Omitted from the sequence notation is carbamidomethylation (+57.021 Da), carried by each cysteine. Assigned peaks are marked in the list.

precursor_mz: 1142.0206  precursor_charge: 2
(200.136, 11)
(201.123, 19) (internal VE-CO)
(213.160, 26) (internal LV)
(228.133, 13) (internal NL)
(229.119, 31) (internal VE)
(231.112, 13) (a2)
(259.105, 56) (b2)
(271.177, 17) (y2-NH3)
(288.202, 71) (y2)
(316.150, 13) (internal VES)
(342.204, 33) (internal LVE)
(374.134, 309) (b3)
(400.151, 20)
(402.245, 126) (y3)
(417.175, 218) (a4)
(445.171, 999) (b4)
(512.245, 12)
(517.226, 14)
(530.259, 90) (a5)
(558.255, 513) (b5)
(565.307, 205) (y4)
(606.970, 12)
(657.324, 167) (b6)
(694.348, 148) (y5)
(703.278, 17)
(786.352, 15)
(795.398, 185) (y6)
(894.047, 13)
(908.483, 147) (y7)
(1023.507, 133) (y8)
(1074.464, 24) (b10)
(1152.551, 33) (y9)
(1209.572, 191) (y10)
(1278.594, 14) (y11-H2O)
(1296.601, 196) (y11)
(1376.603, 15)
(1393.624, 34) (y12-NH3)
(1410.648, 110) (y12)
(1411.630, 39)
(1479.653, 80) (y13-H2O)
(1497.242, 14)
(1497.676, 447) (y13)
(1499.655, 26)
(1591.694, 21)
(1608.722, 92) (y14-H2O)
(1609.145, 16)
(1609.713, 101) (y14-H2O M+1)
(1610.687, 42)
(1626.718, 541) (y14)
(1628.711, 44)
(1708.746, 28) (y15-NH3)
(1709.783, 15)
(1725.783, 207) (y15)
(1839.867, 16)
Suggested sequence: [Gln->pyro-Glu]-QFDALVESNSGEDLTEYNLR
Estimated confidence: 0.99
Molecular formula: C98H147N25O38; Error: -3.2 ppm; Share of listed intensity explained: 94%; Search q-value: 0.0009; Residues whose order the peaks leave open: Q1-F2, L19-R20

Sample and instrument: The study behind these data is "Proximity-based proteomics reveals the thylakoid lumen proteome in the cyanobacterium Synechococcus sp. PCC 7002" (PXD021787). The study's record names Synechococcus sp. and Picosynechococcus sp. PCC 7002. APEX2 proximity labelling was used to map the thylakoid lumen proteome of the cyanobacterium Synechococcus sp. PCC 7002. Biotinylated proteins from cells expressing lumen-targeted PsbU-APEX2 were compared with those from cells expressing cytoplasmic GFP-APEX2 (two independent samples each) by label-free proteomics. Sample details: strain: PCC 7002; material: cells; medium: A+ medium, 37 °C, continuous light; treatment: biotin-phenol 2.5 mM 30 min then H2O2 10 mM 1 min (APEX2 labelling); extract: streptavidin enrichment of biotinylated proteins, on-bead trypsin digest. The protease here was trypsin. The measurements were made on Q Exactive HF-X. Processing: isotope clusters collapsed and converted to charge 1; other peaks left as measured.